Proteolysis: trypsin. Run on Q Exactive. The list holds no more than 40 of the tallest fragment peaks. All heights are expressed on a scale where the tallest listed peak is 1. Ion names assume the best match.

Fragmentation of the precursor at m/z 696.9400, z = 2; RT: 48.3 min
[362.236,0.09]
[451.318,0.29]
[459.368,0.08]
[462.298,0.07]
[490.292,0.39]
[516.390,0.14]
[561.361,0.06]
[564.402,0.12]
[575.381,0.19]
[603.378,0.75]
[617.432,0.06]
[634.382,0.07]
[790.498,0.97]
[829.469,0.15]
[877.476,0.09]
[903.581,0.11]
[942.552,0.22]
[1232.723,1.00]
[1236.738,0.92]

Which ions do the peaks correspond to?
| m/z | ion |
|---|---|
| 451.318 | y1 |
| 564.402 | y2 |
| 790.498 | y4 |
| 903.581 | y5 |
| 362.236 | b1 |
| 490.292 | b2 |
| 603.378 | b3 |
| 829.469 | b5 |
| 942.552 | b6 |
| 462.298 | a2 |
| 575.381 | a3 |

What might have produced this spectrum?
[TMTpro]-GQIPEIK[TMTpro], confident, 99%

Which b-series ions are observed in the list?
b1, b2, b3, b5 and b6.

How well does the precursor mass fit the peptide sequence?
A theoretical m/z of 696.9389 puts the error at +1.5 ppm.

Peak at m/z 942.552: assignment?
Peak m/z 942.552 -> b6: the first 6 residues (GQIPEI), charge 1+.

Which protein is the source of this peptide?
Prefoldin subunit 3 (VBP1, P61758), residues 76 to 82.